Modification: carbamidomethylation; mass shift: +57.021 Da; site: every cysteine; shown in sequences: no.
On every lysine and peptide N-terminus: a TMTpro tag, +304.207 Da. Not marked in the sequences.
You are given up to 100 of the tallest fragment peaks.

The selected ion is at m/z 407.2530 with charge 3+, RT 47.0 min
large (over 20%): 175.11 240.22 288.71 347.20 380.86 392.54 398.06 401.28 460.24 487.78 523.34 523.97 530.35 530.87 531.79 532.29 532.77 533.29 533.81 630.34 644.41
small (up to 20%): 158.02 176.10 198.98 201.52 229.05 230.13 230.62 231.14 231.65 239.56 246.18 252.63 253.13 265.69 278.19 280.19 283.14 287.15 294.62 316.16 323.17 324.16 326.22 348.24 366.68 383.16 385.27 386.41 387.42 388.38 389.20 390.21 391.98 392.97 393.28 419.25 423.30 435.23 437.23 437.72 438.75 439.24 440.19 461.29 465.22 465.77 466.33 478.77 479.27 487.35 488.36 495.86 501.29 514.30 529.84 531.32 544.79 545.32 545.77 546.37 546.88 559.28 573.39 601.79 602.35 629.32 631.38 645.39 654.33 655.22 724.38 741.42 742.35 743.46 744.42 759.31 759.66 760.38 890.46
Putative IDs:
- RDALLTAR: very strong, 99%
PTMs: only the fixed ones; Observed mass: 1218.737 Da; Residues the ladder does not order: none
Interpreted peaks:
158.02  y1-NH3
175.11  y1
230.62  y4++
246.18  y2
288.71  b2++
324.16  b3++
347.20  y3
401.28  parent-H2O+++
437.23  b5++
460.24  y4
478.77  b6-H2O++
487.78  b6++
514.30  b7-H2O++
523.34  b7++
559.28  b2-NH3
573.39  y5
630.34  b3-NH3
631.38  b3-NH3 M+1
644.41  y6
645.39  y6 M+1
759.31  y7

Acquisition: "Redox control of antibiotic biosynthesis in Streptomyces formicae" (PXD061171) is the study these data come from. The sample under study is from Streptomyces formicae. Sample details: material: whole-cell biomass; medium: SFM agar; time: 5 days growth. Protein digestion was performed with trypsin. The spectra come from Orbitrap Eclipse, and fragmentation was by CID. Fragment m/z values are accurate only to about 0.5.